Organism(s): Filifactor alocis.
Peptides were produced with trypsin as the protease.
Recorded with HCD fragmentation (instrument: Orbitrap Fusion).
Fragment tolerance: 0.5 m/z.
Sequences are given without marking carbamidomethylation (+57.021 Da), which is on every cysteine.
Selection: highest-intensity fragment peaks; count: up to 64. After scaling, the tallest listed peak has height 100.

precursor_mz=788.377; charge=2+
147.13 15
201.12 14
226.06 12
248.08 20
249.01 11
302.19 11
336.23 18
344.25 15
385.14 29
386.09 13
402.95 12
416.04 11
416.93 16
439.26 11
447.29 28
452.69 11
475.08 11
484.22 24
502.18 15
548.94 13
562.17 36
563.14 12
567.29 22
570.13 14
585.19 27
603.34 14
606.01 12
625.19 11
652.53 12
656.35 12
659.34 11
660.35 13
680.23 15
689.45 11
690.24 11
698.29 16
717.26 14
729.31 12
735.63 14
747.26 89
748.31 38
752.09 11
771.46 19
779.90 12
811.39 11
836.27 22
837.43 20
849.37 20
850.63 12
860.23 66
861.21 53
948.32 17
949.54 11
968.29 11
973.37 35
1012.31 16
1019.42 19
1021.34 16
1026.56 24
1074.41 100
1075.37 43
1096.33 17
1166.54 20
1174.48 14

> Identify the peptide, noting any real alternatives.
  EGDTVTILGQDGNEK | 99%

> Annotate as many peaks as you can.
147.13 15 y1
201.12 14 none
226.06 12 none
248.08 20 none
249.01 11 none
302.19 11 none
336.23 18 none
344.25 15 none
385.14 29 b4-H2O
386.09 13 none
402.95 12 b4
416.04 11 none
416.93 16 none
439.26 11 none
447.29 28 none
452.69 11 none
475.08 11 none
484.22 24 none
502.18 15 b5
548.94 13 none
562.17 36 y5
563.14 12 y5 isotope
567.29 22 none
570.13 14 none
585.19 27 b6-H2O
603.34 14 none
606.01 12 none
625.19 11 none
652.53 12 none
656.35 12 none
659.34 11 none
660.35 13 none
680.23 15 none
689.45 11 none
690.24 11 y6
698.29 16 b7-H2O
717.26 14 none
729.31 12 none
735.63 14 none
747.26 89 y7
748.31 38 y7 isotope
752.09 11 none
771.46 19 none
779.90 12 none
811.39 11 b8-H2O
836.27 22 none
837.43 20 none
849.37 20 none
850.63 12 none
860.23 66 y8
861.21 53 none
948.32 17 none
949.54 11 none
968.29 11 none
973.37 35 y9
1012.31 16 none
1019.42 19 none
1021.34 16 none
1026.56 24 none
1074.41 100 y10
1075.37 43 y10 isotope
1096.33 17 none
1166.54 20 none
1174.48 14 none

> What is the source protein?
Alanine racemase (alr, D6GTD8), residues 339 to 353.